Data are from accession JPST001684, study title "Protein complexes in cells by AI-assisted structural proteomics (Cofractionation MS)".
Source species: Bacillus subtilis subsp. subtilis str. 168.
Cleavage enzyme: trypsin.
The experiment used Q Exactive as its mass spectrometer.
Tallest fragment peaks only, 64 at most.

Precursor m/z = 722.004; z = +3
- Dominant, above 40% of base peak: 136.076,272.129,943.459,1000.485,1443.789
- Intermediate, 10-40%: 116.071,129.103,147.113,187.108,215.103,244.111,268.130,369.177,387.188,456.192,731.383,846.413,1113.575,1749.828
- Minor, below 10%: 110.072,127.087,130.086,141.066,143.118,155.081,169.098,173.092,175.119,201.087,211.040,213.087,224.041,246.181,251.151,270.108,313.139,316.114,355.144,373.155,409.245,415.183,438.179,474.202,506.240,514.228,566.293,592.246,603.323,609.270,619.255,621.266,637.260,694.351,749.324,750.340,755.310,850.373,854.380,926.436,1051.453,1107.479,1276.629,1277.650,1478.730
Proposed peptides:
#1 HLVTDQYSLEQTQDAMER: 0.90
Mods: none
Intensity explained: 14%
Backbone bonds with an ion: 9 of 17
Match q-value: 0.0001
Protein: Sorbitol dehydrogenase (gutB, Q06004)
Protein positions: 319-336
Neutral mass: 2162.990 Da
Order not shown by the fragments: H1-L2, V3-D5, Y7-L9, E10-Q11, A15-E17
Identified fragments:
110.072 imm. H
136.076 imm. Y
175.119 y1
251.151 b2
506.240 y4
566.293 b5
621.266 y5
694.351 b6
749.324 y6
850.373 y7
926.436 b8-H2O
1107.479 y9